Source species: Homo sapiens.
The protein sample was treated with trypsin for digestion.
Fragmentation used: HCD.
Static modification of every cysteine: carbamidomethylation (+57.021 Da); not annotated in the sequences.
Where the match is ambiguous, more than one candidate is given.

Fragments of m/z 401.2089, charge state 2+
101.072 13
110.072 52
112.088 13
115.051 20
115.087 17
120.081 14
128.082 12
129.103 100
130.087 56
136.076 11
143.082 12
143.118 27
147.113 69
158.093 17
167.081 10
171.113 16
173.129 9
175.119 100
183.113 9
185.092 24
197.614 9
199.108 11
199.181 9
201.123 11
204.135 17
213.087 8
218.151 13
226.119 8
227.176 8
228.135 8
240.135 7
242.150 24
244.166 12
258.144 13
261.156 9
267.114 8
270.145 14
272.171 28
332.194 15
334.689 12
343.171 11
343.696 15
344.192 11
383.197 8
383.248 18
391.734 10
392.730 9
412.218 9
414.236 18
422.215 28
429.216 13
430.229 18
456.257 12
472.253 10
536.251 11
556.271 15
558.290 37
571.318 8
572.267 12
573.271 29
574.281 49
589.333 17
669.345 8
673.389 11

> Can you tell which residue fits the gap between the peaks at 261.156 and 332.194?
Delta = 71.038; match: alanine (A) (residue mass 71.037).

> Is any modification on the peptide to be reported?
No, none.

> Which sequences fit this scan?
DPGTVANK
Confidence: 95%

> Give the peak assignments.
y1-H2O = 129.103, y1 = 147.113, y1-NH3 = 130.087, a2 = 185.092, y4-NH3 = 414.236, y6 = 589.333, y7^2 = 343.696, y3 = 332.194, y5-NH3^2 = 258.144, y7-H2O^2 = 334.689, y2 = 261.156, b2 = 213.087, y6-H2O = 571.318

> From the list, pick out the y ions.
y1, y2, y3, y6 and y7.

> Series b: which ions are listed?
b2.

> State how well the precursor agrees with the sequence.
The computed m/z is 401.2087; the error is therefore +0.5 ppm.

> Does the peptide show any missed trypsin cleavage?
No missed sites.